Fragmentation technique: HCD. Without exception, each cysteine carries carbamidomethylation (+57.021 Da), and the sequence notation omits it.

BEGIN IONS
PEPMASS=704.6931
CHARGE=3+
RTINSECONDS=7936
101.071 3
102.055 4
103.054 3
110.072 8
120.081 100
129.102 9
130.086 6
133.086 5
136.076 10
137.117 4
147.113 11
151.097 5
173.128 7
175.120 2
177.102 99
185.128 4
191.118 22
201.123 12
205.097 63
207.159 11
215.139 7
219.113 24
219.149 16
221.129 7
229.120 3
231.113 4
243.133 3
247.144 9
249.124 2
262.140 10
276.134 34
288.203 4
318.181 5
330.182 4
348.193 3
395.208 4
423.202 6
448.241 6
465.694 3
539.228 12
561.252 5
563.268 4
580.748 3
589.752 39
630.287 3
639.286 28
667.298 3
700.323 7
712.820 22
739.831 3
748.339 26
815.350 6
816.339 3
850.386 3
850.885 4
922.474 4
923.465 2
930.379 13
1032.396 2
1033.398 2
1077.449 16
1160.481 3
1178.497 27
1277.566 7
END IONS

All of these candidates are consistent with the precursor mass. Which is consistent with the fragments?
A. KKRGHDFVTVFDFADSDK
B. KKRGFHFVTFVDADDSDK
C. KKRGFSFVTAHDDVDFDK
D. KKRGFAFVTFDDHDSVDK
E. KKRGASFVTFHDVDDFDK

Option D: KKRGFAFVTFDDHDSVDK. Matched b and y fragment ions: 4 for A, 5 for B, 5 for C, 18 for D and 4 for E.

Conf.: 0.99
Fragment ions: {"110.07": "imm. H", "120.08": "imm. F", "129.10": "b2^2", "130.09": "y1-17", "147.11": "y1", "173.13": "int VT-28", "177.10": "int GF-28", "191.12": "int FA-28", "201.12": "int VT", "205.10": "int GF", "219.11": "int FA", "219.15": "int FV-28", "221.13": "int TF-28", "231.11": "int TF-18", "247.14": "int FV", "249.12": "int TF", "262.14": "y2", "276.13": "int GFA", "318.18": "int AFV", "330.18": "int FVT-18", "348.19": "int FVT", "423.20": "int GFAF", "448.24": "y4", "465.69": "y8^2", "539.23": "y9^2", "563.27": "y5", "580.75": "y10-18^2", "589.75": "y10^2", "630.29": "y11-18^2", "639.29": "y11^2", "700.32": "y6", "712.82": "y12^2", "739.83": "y13-17^2", "748.34": "y13^2", "815.35": "y7", "850.39": "y15^2", "850.89": "y15^2 M+1", "930.38": "y8", "1077.45": "y9", "1160.48": "y10-18", "1178.50": "y10", "1277.57": "y11"}